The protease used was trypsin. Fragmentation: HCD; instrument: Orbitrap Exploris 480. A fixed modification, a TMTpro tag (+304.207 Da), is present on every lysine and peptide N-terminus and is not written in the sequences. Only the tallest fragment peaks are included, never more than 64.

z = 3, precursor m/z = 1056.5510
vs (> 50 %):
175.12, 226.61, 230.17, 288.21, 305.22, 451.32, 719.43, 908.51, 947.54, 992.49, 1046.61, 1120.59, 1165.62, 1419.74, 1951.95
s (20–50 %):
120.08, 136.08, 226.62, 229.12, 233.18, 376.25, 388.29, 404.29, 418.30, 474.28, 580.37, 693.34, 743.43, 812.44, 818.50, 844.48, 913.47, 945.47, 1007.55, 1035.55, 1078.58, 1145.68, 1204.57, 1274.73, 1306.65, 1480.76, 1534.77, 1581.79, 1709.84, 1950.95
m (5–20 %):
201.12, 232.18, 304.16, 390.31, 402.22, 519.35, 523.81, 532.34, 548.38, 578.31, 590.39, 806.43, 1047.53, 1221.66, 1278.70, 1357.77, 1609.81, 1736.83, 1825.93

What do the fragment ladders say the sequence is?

The precursor is at m/z 1056.5510, its charge is 3+, and its neutral mass is 3166.631 Da.

Beginning at water plus a proton (19.018), read the y ions from the C-terminus:
y1 451.32: +432.30 = K(+304.21)
y2 580.37: +129.05 = E
y3 743.43: +163.06 = Y
y4 844.48: +101.05 = T
y5 1007.55: +163.07 = Y
y6 1078.58: +71.03 = A
y7 1165.62: +87.04 = S
y8 1278.70: +113.08 = L/I
y10 1480.76: +202.06 = a gap that could be A + M, or C + V, or D + S
y11 1609.81: +129.05 = E
Between the last y ion and the whole peptide (MH+): 1557.83 = a gap, left open

With a proton (1.007) as the starting point, the b ladder from the N-terminus reads:
b1 418.30: +417.29 = L/I with the terminal +304.21
b2 519.35: +101.05 = T
b3 590.39: +71.04 = A
b4 719.43: +129.04 = E
b5 818.50: +99.07 = V
b6 947.54: +129.04 = E
b7 1046.61: +99.07 = V
b8 1145.68: +99.07 = V
b9 1274.73: +129.05 = E

Given the precursor mass, the b ion at 1274.73 and the y ion at 1609.81 break bonds that are 284.11 apart: a gap that could be H + M(+15.99)

Sequence with mass gaps: LTAEVEVVE(284.11 Da)E(202.06 Da)LSAYTYEK. Mass does not tell L from I, so L stands for either.

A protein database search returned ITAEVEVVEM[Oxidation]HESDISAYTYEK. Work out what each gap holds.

M[Oxidation]H accounts for the 284.11 gap (calc. 284.094).
SD accounts for the 202.06 gap (calc. 202.059).
Its calculated mass is 3166.588 Da, and the precursor gives 3166.631.

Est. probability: 90%
Labelled peaks:
y1: 451.32
y2: 580.37
y3: 743.43
y4: 844.48
y5: 1007.55
y6: 1078.58
y7: 1165.62
y8: 1278.70
y10: 1480.76
y11: 1609.81
b1: 418.30
b2: 519.35
b3: 590.39
b4: 719.43
b5: 818.50
b6: 947.54
b7: 1046.61
b8: 1145.68
b9: 1274.73
b14^2: 945.47
b10-CH4SO: 1357.77
a1: 390.31
internal IS: 201.12
internal EV: 229.12
imm(Y): 136.08
tag ion: 305.22
Looks chimeric with: VQSGSESVIQEYVDLR [z=2] - y1 175.12, y2 288.21, b2 532.34, y10 1221.66, y14 1581.79, y15 1709.84, b14 1825.93